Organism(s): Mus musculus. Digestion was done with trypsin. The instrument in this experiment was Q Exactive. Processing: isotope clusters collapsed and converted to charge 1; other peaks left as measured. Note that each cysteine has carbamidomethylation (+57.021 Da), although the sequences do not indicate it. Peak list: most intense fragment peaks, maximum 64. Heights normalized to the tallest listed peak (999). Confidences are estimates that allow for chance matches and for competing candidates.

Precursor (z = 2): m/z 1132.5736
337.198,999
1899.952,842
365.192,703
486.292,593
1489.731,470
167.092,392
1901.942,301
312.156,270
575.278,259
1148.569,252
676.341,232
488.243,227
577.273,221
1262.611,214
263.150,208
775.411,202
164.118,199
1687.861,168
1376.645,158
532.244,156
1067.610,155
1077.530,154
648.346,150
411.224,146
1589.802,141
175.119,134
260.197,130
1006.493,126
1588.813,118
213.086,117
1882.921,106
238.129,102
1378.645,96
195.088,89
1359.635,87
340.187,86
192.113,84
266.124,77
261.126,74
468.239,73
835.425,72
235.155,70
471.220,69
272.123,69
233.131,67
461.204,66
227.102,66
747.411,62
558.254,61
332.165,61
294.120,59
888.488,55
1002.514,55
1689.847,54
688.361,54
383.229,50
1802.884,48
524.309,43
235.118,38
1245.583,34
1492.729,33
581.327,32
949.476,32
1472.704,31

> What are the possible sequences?
VAGHPDVVINNAAGNFISPSER
Reliability: 0.99
Also possible: none in contention

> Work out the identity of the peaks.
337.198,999 a4
1899.952,842 y18
365.192,703 b4
486.292,593 none
1489.731,470 y14
167.092,392 int. GH-CO
1901.942,301 none
312.156,270 int. PDV
575.278,259 y5
1148.569,252 y11
676.341,232 b7
488.243,227 y4
577.273,221 b6
1262.611,214 y12
263.150,208 none
775.411,202 b8
164.118,199 none
1687.861,168 y16
1376.645,158 y13
532.244,156 none
1067.610,155 none
1077.530,154 y10
648.346,150 a7
411.224,146 int. PDVV
1589.802,141 none
175.119,134 y1
260.197,130 none
1006.493,126 y9
1588.813,118 y15
213.086,117 int. PD
1882.921,106 y18-NH3
238.129,102 none
1378.645,96 none
195.088,89 int. GH
1359.635,87 y13-NH3
340.187,86 none
192.113,84 none
266.124,77 int. AGH
261.126,74 none
468.239,73 none
835.425,72 y7
235.155,70 none
471.220,69 y4-NH3
272.123,69 int. SPS
233.131,67 none
461.204,66 none
227.102,66 none
747.411,62 a8
558.254,61 y5-NH3
332.165,61 none
294.120,59 none
888.488,55 b9
1002.514,55 none
1689.847,54 b17
688.361,54 y6
383.229,50 none
1802.884,48 y17
524.309,43 int. PDVVI
235.118,38 int. HP
1245.583,34 y12-NH3
1492.729,33 none
581.327,32 none
949.476,32 y8
1472.704,31 y14-NH3

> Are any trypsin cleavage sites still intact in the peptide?
No site was missed.